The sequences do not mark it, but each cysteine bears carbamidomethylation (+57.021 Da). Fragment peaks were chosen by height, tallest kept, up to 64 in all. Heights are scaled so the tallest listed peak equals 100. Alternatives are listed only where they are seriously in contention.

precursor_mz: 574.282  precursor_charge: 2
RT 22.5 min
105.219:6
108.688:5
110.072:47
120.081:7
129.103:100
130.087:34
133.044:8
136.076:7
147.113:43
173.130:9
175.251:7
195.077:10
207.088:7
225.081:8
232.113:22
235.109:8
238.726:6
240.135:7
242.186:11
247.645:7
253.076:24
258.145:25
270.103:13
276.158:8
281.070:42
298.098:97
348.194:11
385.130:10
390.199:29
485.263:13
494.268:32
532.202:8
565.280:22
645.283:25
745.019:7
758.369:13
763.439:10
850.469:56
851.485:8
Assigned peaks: 129.103 y1-H2O, 298.098 b2, 850.469 y7, 110.072 Imm-H, 147.113 y1, 130.087 y1-NH3, 494.268 y8++, 390.199 y3, 258.145 y2-H2O, 645.283 b5, 565.280 prec-H2O++, 270.103 a2, 758.369 b6, 348.194 internal SFI, 385.130 b3, 763.439 y6, 235.109 internal SF, 133.044 a1, 276.158 y2, 532.202 b4, 120.081 Imm-F
Rank 1: CHSFIINEK
Assignment confidence: almost certain
Chemical formula: C50H78N14O15S | Monoisotopic mass: 1146.5492 Da | Backbone bonds with an ion: 8 of 8 | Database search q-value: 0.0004

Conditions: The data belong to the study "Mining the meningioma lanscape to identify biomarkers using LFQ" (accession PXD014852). The sample derives from Homo sapiens. Recorded for this sample: material: brain tumor tissue; clinical group: meningioma. Protein cleavage by trypsin. Instrument and fragmentation method: Q Exactive, HCD.